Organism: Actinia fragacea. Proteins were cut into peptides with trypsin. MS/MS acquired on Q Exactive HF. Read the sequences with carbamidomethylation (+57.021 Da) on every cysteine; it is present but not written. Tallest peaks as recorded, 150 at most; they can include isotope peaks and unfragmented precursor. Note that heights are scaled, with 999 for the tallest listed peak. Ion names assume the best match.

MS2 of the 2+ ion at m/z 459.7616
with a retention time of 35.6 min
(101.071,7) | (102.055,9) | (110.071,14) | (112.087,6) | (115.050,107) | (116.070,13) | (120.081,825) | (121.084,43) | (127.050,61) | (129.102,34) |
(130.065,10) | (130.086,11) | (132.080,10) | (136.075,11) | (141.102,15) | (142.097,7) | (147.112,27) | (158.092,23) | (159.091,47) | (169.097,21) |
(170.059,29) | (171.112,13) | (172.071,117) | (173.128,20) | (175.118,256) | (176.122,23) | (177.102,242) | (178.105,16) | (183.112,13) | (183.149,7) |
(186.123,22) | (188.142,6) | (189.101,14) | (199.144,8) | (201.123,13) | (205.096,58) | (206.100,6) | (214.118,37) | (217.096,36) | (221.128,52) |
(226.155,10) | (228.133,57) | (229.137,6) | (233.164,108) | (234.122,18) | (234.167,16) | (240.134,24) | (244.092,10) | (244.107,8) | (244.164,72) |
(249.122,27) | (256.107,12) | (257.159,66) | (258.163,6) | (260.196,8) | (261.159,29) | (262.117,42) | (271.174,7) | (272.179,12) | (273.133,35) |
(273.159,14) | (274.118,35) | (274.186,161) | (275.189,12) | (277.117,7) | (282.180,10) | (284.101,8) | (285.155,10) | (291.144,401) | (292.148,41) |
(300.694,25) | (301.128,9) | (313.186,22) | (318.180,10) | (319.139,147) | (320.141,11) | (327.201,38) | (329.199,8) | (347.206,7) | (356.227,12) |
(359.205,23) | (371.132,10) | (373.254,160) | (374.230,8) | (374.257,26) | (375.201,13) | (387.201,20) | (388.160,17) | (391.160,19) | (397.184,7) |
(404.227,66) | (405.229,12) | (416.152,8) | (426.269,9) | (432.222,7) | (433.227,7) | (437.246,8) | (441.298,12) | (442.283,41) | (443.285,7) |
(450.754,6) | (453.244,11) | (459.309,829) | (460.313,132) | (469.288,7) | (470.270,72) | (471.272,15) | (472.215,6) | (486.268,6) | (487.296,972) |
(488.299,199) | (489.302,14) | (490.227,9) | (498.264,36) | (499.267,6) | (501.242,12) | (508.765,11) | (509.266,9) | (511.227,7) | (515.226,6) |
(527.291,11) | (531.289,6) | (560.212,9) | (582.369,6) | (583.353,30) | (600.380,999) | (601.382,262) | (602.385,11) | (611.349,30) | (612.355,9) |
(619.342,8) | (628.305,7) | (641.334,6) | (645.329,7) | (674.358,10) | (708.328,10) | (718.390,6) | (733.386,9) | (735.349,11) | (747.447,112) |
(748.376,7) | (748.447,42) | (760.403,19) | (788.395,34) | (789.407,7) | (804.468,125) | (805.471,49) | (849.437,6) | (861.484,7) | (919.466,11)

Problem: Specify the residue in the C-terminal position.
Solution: Arginine, R.

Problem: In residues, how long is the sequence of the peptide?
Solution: It has 9 residues.

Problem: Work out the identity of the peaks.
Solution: y1 +R = 175.118; y2 +V = 274.186; y3 +V = 373.254; y4 +N = 487.296; y5 +I = 600.380; y5++ = 300.694; y6 +F = 747.447; y6++ = 374.230; y7 +G = 804.468; y8 +G = 861.484; b2 +GG = 115.050; b3 +G = 172.071; b4 +F = 319.139; b5 +I = 432.222; b7 +NV = 645.329; y1-NH3 = 158.092; y2-NH3 = 257.159; y3-NH3 = 356.227; y4-H2O = 469.288; y4-NH3 = 470.270; y5-NH3 = 583.353; b4-H2O = 301.128; b7-NH3 = 628.305; a4 = 291.144; a5 = 404.227; precursor-H2O++ = 450.754; int. GF-CO = 177.102; int. NV-CO = 186.123; int. VV = 199.144; int. GF = 205.096; int. NV = 214.118; int. IN = 228.133; int. FI-CO = 233.164; int. FI = 261.159; int. GGF = 262.117; int. NVV = 313.186; int. GFI = 318.180; int. INV = 327.201; int. FIN = 375.201; int. INVV = 426.269; R-NH3 immonium = 112.087; F immonium = 120.081; F immonium isotope = 121.084; y1 isotope = 176.122; int. GF-CO isotope = 178.105; int. GF isotope = 206.100; int. IN isotope = 229.137; int. FI-CO isotope = 234.167; y2-NH3 isotope = 258.163; y2 isotope = 275.189; a4 isotope = 292.148; b4 isotope = 320.141; y3 isotope = 374.257; a5 isotope = 405.229; y4-NH3 isotope = 471.272; y4 isotope = 488.299; y4 2nd isotope = 489.302; y5 isotope = 601.382; y5 2nd isotope = 602.385; y6 isotope = 748.447; y7 isotope = 805.471

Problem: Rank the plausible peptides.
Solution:
* GGGFINVVR, 0.99

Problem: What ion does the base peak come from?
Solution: The ion y5 gives the peak at m/z 600.380; it corresponds to the last 5 residues (INVVR), charge 1+.

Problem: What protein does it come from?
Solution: RNA-binding protein 25-like isoform X1 (LOC116309075, A0A6P8J6Q8, Actinia tenebrosa), residues 315 to 323.

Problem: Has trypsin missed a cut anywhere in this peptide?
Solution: Count: 0.

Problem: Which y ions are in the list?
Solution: y1, y2, y3, y4, y5, y6, y7 and y8.